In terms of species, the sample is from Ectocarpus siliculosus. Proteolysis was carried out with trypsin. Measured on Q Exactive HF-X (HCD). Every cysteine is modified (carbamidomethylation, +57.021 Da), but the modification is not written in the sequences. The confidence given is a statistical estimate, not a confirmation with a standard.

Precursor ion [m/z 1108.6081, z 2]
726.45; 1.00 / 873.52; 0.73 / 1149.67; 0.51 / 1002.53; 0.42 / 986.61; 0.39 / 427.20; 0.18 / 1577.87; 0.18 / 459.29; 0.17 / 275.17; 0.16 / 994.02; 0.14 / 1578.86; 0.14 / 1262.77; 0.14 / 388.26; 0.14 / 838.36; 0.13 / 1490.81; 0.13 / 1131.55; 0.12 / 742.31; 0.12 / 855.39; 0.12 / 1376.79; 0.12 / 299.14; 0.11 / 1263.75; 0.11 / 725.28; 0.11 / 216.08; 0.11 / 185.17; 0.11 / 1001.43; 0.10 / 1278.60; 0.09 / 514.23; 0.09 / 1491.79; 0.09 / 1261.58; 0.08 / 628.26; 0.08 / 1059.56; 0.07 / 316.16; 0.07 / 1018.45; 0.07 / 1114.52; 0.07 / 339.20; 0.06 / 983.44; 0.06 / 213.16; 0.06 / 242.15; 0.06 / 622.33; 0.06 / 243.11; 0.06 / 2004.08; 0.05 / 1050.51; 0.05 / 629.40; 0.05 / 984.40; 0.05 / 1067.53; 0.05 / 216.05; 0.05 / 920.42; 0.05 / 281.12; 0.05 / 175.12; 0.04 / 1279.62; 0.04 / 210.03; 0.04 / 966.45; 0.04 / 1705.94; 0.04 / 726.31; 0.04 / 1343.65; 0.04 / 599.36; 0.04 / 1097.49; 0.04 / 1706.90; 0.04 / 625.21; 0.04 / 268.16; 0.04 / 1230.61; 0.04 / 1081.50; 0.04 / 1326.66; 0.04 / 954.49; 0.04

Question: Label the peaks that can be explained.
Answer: y(3) = 275.17, y(4) = 388.26, y(5) = 459.29, y(7) = 629.40, y(8) = 726.45, y(9) = 873.52, y(10) = 986.61, y(11) = 1149.67, y(12) = 1262.77, y(13) = 1376.79, y(15) = 1577.87, y(16) = 1705.94, y(19) = 2004.08, y(19)^2 = 1002.53, b(2) = 213.16, b(11) = 1230.61, y(19)-NH3^2 = 994.02, b(6)-NH3 = 622.33, b(10)-NH3 = 1050.51, b(12)-NH3 = 1326.66, a(2) = 185.17, internal GLA = 242.15, internal NQ = 243.11, internal PGL = 268.16, internal PSN-H2O = 281.12, internal PSN = 299.14, internal PGLA = 339.20, internal PSNQ = 427.20, internal PSNQS = 514.23

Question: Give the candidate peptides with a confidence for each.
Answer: VLPSNQSNNLYIFPGLALGAK - high